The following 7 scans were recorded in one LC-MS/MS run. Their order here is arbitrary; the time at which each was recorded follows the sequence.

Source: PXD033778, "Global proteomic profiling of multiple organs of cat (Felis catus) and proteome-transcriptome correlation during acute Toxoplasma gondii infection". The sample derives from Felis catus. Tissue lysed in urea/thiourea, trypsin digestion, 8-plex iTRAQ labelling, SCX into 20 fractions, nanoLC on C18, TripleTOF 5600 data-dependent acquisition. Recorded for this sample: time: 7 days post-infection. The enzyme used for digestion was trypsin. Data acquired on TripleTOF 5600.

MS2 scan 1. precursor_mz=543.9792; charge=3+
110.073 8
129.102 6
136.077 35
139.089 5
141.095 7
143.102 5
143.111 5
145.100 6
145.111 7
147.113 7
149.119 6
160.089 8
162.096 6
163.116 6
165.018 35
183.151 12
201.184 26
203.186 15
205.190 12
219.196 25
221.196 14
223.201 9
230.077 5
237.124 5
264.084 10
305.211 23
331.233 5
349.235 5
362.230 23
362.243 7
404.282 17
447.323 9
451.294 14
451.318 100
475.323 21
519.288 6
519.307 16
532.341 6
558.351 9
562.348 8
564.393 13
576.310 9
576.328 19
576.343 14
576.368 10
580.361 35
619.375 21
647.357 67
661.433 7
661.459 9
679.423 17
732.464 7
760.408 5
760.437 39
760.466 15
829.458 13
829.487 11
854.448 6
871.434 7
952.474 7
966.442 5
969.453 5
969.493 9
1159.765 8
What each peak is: 451.318 y1, 564.393 y2, 661.459 y3, 331.233 y3++, 362.230 b1, 475.323 b2, 576.368 b3, 854.448 b5, 969.493 b6, 558.351 b3-H2O, 447.323 a2, 136.077 Imm-Y, 305.211 intact tag
Leading candidate: (itraq8)-GITYDDPIK(itraq8)
Estimated probability: 99%
tR = 27.0 min

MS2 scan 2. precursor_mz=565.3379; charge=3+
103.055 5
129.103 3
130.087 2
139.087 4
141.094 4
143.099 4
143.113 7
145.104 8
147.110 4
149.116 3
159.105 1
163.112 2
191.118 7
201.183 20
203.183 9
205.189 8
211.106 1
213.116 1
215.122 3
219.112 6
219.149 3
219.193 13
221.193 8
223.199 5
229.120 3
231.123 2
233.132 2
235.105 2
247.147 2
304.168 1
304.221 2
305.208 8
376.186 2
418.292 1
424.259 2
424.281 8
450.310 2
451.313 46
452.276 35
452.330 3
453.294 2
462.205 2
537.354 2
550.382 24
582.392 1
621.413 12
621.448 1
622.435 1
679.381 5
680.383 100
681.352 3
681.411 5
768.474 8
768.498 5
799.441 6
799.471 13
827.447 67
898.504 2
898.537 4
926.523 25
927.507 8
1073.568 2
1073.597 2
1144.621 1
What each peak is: 451.313 y1, 550.382 y2, 621.413 y3, 768.498 y4, 452.276 b1, 680.383 b3, 827.447 b4, 926.523 b5, 1073.597 b6, 1144.621 b7, 424.281 a1, 537.354 a2, 191.118 FA-CO internal, 219.112 FA internal, 305.208 intact tag
Leading candidate: (itraq8)-FLDFVFAVK(itraq8)
Estimated probability: 99%
tR = 53.4 min

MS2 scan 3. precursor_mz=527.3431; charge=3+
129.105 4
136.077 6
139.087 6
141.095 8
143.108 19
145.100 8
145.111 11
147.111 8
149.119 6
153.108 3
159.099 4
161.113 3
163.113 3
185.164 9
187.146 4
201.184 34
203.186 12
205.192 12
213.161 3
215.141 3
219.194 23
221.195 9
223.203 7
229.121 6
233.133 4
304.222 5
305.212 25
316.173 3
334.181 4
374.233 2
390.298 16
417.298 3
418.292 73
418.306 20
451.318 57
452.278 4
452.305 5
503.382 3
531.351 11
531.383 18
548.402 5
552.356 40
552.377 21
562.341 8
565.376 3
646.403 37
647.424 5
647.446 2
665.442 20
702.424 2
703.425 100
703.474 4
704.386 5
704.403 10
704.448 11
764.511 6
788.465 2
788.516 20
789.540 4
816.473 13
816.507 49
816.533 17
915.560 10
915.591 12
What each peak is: 451.318 y1, 552.356 y2, 665.442 y3, 764.511 y4, 418.292 b1, 531.383 b2, 646.403 b3, 703.425 b4, 816.507 b5, 915.591 b6, 647.446 y3-H2O, 390.298 a1, 503.382 a2, 788.516 a5, 305.212 intact tag
Leading candidate: (itraq8)-LIDGIVLTK(itraq8)
Estimated probability: 99%
tR = 40.4 min

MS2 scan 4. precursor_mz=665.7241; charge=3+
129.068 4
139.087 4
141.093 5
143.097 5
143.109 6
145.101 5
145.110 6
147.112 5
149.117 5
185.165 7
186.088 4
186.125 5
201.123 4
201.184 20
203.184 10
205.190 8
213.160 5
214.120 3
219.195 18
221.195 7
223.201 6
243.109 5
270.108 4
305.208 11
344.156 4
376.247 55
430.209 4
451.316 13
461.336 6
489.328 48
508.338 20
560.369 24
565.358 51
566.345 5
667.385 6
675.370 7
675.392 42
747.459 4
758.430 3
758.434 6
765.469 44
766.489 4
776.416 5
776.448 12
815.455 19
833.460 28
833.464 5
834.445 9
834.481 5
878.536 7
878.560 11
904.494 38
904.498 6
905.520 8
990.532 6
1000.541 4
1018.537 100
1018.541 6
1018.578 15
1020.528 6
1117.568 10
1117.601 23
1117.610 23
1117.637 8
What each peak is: 451.316 y1, 508.338 y2, 565.358 y3, 765.469 y5, 878.560 y6, 376.247 b1, 489.328 b2, 560.369 b3, 675.392 b4, 776.448 b5, 833.464 b6, 904.498 b7, 1018.541 b8, 1117.610 b9, 747.459 y5-H2O, 758.434 b5-H2O, 815.455 b6-H2O, 1000.541 b8-H2O, 461.336 a2, 185.165 VI-CO internal, 186.088 AN internal, 201.123 VT internal, 213.160 VI internal, 243.109 GAN internal, 344.156 TGAN internal
Leading candidate: (itraq8)-AIADTGANVIVTGGK(itraq8)
Estimated probability: 99%
tR = 29.2 min

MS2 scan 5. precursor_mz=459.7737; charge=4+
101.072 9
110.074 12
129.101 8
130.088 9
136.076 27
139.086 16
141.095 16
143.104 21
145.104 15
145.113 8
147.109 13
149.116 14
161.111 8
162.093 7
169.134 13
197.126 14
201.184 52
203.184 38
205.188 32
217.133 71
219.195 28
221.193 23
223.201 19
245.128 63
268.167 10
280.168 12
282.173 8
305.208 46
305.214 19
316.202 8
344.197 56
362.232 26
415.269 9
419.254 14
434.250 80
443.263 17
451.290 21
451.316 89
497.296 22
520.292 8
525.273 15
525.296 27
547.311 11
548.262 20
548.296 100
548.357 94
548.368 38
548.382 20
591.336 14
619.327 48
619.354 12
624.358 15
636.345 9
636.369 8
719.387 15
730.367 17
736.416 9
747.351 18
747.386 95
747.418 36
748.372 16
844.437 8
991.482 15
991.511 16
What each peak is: 451.316 y1, 548.368 y2, 434.250 b1, 548.296 b2, 619.327 b3, 747.386 b4, 844.437 b5, 991.511 b6, 730.367 b4-NH3, 520.292 a2, 591.336 a3, 344.197 PFV internal, 443.263 PFVV internal, 305.208 intact tag
Leading candidate: (itraq8)-ENAQPFVVVPK(itraq8)
Estimated probability: 99%
tR = 29.9 min

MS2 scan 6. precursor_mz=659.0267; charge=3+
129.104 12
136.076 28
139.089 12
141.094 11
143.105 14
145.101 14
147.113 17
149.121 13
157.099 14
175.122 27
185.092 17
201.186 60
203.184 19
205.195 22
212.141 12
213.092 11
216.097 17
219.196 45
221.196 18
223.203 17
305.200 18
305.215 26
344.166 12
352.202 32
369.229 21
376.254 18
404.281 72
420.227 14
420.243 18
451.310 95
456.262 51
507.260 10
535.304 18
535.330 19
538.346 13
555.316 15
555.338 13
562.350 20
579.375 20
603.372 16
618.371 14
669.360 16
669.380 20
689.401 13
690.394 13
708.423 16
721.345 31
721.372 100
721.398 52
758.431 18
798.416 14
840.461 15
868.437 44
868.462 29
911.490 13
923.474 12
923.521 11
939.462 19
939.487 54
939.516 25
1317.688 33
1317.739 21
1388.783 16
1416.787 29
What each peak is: 451.310 y1, 579.375 y2, 708.423 y3, 923.521 y5, 404.281 b1, 535.330 b2, 721.398 b4, 868.462 b5, 939.487 b6, 562.350 y2-NH3, 840.461 a5, 305.215 intact tag
Leading candidate: (itraq8)-VMADFAISQEQK(itraq8)
Estimated probability: 99%
Probable co-eluting peptide: (itraq8)-DSLTSRPAQGVVTTLENVSPPR, 4+, precursor 657.86. Ions: 175.122 y1, 369.229 y3, 456.262 y4, 798.416 y7, 1416.787 b11
tR = 35.8 min

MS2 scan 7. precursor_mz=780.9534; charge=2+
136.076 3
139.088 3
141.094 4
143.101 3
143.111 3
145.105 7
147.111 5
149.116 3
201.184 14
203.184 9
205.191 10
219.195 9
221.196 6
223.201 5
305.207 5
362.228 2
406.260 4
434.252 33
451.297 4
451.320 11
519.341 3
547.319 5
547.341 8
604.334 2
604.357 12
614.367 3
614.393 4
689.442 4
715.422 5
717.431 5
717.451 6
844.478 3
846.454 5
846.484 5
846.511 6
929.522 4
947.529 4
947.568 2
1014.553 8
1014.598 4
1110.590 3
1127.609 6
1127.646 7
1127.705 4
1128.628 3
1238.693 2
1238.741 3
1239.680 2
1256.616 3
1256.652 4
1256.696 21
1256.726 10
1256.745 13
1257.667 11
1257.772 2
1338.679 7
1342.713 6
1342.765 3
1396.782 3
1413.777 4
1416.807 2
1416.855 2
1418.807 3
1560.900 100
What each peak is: 451.320 y1, 614.393 y2, 715.422 y3, 844.478 y4, 1127.646 y7, 434.252 b1, 547.341 b2, 604.357 b3, 717.451 b4, 846.484 b5, 947.529 b6, 1110.590 b7, 929.522 b6-H2O, 406.260 a1, 519.341 a2, 689.442 a4, 1560.900 parent, 136.076 Imm-Y
Leading candidate: (itraq8)-ELGLETYK(itraq8)
Estimated probability: 99%
tR = 28.0 min